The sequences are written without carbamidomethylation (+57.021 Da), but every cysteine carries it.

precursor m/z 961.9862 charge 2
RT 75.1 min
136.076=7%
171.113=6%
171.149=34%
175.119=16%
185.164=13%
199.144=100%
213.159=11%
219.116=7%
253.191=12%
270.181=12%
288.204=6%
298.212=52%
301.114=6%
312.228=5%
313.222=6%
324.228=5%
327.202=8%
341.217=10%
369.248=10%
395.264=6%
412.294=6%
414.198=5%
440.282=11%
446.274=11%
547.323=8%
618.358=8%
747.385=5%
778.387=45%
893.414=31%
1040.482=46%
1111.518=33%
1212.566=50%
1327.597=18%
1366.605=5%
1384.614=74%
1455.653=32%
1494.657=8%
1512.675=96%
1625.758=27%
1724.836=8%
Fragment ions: {"y1 +R": 175.119, "y2 +L": 288.204, "y4 +SA": 446.274, "y5 +T": 547.323, "y6 +A": 618.358, "y7 +C": 778.387, "y8 +D": 893.414, "y9 +F": 1040.482, "y10 +A": 1111.518, "y11 +T": 1212.566, "y12 +D": 1327.597, "y13 +G": 1384.614, "y14 +A": 1455.653, "y15 +G": 1512.675, "y16 +L": 1625.758, "y17 +V": 1724.836, "b2 +VV": 199.144, "b3 +V": 298.212, "y13-H2O": 1366.605, "y15-H2O": 1494.657, "a2": 171.149, "int. LG": 171.113, "int. VL-CO": 185.164, "int. VL": 213.159, "int. VLG": 270.181, "int. GAGD": 301.114, "int. VVL": 312.228, "int. VLGA": 341.217, "int. VVLG": 369.248}
Match: VVVLGAGDTAFDCATSALR
ID confidence: 0.99
Formula: C82H135N23O28S | Precursor error: +0.6 ppm | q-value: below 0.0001 | Taxon: Dreissena polymorpha | Neutral mass: 1921.958 Da

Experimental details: The material is from Dreissena polymorpha. Enzymatic digestion was performed using trypsin. Analysis was carried out on Q Exactive.